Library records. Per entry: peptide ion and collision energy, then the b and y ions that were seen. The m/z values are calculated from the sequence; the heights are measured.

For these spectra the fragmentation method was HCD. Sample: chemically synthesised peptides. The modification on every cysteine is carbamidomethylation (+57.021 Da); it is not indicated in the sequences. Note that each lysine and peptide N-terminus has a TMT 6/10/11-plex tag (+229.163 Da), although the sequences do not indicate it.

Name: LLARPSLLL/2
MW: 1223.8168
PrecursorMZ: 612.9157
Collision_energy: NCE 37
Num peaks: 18
132.102 9 y1
245.186 34 y2
342.242 47 b4++
343.254 59 b1
390.768 6 b5++
434.284 21 b6++
456.338 38 b2
490.826 49 b7++
527.375 28 b3
542.355 18 y5
547.368 100 b8++
683.477 13 b4
698.456 6 y6
769.493 26 y7
867.561 2 b6
882.577 58 y8
980.645 8 b7
1093.729 2 b8

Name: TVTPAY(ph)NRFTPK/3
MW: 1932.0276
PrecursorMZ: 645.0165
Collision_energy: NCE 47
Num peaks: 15
237.168 9 y2++
331.218 65 b1
376.276 43 y1
430.286 51 b2
439.276 2 y5++
473.328 100 y2
496.298 1 y6++
531.334 59 b3
574.376 16 y3
606.802 2 b8++
699.424 25 b5
701.858 7 y9++
721.445 10 y4
942.453 3 b6
1402.708 3 y9

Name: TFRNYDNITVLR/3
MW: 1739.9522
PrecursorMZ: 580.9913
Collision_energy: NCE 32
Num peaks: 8
175.119 80 y1
488.319 20 y4
513.764 100 b6++
570.785 20 b7++
677.851 40 b9++
715.446 60 y6
727.385 40 b10++
783.927 20 b11++

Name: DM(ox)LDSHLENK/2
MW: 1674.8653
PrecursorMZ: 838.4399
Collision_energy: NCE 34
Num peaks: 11
345.197 86 b1
376.276 77 y1
490.319 65 y2
619.361 57 y3
720.344 34 b4
732.445 47 y4
869.504 30 y5
944.435 13 b6
956.536 100 y6
1071.563 19 y7
1184.647 13 y8

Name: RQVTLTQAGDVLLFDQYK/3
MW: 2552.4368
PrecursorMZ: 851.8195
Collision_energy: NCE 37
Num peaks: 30
357.727 2 b4++
376.276 25 y1
386.271 2 b1
414.269 2 b5++
464.793 3 b6++
528.822 12 b7++
539.339 22 y2
564.340 6 b8++
592.851 5 b9++
613.398 1 b3
650.365 100 b10++
667.398 21 y3
699.899 23 b11++
714.446 2 b4
756.441 12 b12++
782.425 22 y4
812.983 2 b13++
827.530 3 b5
928.578 3 b6
929.493 23 y5
1042.577 14 y6
1056.636 3 b7
1127.673 1 b8
1155.661 6 y7
1184.695 1 b9
1254.729 1 y8
1299.722 14 b10
1398.790 3 b11
1426.778 1 y10
1511.874 1 b12

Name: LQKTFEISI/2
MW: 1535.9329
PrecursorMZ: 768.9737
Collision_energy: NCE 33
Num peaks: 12
219.134 4 y2
343.254 8 b1
465.313 7 b4++
471.313 4 b2
538.847 12 b5++
603.368 100 b6++
659.910 63 b7++
703.426 38 b8++
828.571 1 b3
1066.635 2 y7
1194.693 4 y8
1205.729 3 b6

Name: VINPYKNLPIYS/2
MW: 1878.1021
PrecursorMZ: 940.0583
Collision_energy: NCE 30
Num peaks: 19
269.113 7 y2
329.239 34 b1
442.323 23 b2
479.250 16 y4
556.366 28 b3
587.373 10 b6++
592.334 3 y5
644.395 32 b7++
662.379 2 y9++
700.937 100 b8++
749.463 10 b9++
806.005 55 b10++
816.482 3 b5
887.537 29 b11++
1063.635 3 y7
1287.782 5 b7
1323.751 7 y9
1400.867 7 b8
1437.794 5 y10

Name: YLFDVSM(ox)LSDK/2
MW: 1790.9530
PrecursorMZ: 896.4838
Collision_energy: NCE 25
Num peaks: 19
376.276 100 y1
393.234 27 b1
491.303 9 y2
506.318 32 b2
578.335 17 y3
653.386 21 b3
691.419 9 y4
768.413 85 b4
838.454 7 y5
867.481 38 b5
925.486 31 y6
954.513 13 b6
1024.555 54 y7
1101.549 9 b7
1139.582 15 y8
1214.633 13 b8
1286.650 23 y9
1399.734 18 y10
1416.692 51 b10

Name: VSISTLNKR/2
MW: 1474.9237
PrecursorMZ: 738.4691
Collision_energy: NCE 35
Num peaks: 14
175.119 62 y1
329.239 100 b1
416.271 59 b2
529.355 23 b3
532.377 8 y2
616.387 15 b4
646.420 9 y3
651.413 18 b8++
830.518 16 b6
860.552 15 y5
944.561 13 b7
947.584 36 y6
1060.668 19 y7
1147.700 76 y8

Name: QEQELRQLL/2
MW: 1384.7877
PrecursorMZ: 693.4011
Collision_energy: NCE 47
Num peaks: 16
132.102 21 y1
245.186 8 y2
358.229 96 b1
373.245 2 y3
487.271 100 b2
507.283 19 b6++
529.346 32 y4
571.312 3 b7++
615.330 81 b3
642.430 35 y5
744.373 100 b4
771.472 4 y6
857.457 26 b5
899.531 10 y7
1013.558 4 b6
1028.573 5 y8

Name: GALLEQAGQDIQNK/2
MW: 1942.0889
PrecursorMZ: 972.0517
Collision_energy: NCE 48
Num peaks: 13
287.192 45 b1
358.229 100 b2
376.276 15 y1
471.313 70 b3
490.319 11 y2
584.397 27 b4
618.377 5 y3
713.440 19 b5
731.461 5 y4
841.498 8 b6
846.488 1 y5
912.535 2 b7
1212.642 1 b10

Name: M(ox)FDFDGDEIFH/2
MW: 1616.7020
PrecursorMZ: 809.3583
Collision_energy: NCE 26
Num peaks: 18
156.077 100 y1
303.145 73 y2
377.206 4 b1
416.229 7 y3
524.274 2 b2
545.272 9 y4
639.301 13 b3
660.299 1 y5
717.320 13 y6
786.369 7 b4
901.396 12 b5
958.418 2 b6
979.416 6 y8
1073.445 9 b7
1202.487 26 b8
1241.511 1 y10
1315.571 22 b9
1462.640 19 b10